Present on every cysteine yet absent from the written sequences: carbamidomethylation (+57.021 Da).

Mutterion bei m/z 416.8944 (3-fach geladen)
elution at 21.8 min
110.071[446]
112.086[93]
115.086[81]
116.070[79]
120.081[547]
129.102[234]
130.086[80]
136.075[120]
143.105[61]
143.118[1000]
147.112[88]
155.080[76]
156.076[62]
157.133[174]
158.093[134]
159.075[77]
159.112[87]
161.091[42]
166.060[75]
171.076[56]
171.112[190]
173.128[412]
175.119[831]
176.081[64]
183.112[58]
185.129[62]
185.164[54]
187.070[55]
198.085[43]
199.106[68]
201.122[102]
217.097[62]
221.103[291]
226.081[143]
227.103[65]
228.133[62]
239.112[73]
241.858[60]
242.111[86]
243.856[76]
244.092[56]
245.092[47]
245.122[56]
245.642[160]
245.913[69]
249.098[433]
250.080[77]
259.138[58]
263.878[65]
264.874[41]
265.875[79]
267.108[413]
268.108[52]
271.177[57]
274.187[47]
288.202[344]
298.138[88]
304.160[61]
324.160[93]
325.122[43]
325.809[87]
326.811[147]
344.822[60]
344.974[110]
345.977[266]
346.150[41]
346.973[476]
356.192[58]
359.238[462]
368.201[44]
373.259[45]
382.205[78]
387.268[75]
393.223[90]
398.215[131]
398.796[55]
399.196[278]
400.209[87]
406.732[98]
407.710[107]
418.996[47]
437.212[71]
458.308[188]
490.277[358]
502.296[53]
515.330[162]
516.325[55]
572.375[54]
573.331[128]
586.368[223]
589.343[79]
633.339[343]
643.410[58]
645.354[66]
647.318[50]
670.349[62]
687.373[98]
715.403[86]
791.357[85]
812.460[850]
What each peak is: [(110.071, "Imm-H"), (112.086, "Imm-R-NH3"), (143.118, "a2"), (158.093, "y1-NH3"), (171.112, "b2"), (175.119, "y1"), (228.133, "int. AGV"), (271.177, "y2-NH3"), (288.202, "y2"), (298.138, "int. PEA"), (359.238, "y3"), (398.215, "y8-NH3++"), (406.732, "y8++"), (437.212, "b4"), (458.308, "y4"), (515.330, "y5"), (586.368, "y6"), (715.403, "y7"), (791.357, "b8"), (812.460, "y8")]
ID: GIEHPEAGVALR
Probability: 0.99
Next best: none
Monoisotopic mass: 1247.6622 Da
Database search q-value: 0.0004
Measured neutral mass: 1247.661 Da
Order not fixed by the main ion series: G1-I2, E3-H4

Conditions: For digestion, trypsin was used. Which instrument and fragmentation? Q Exactive and HCD.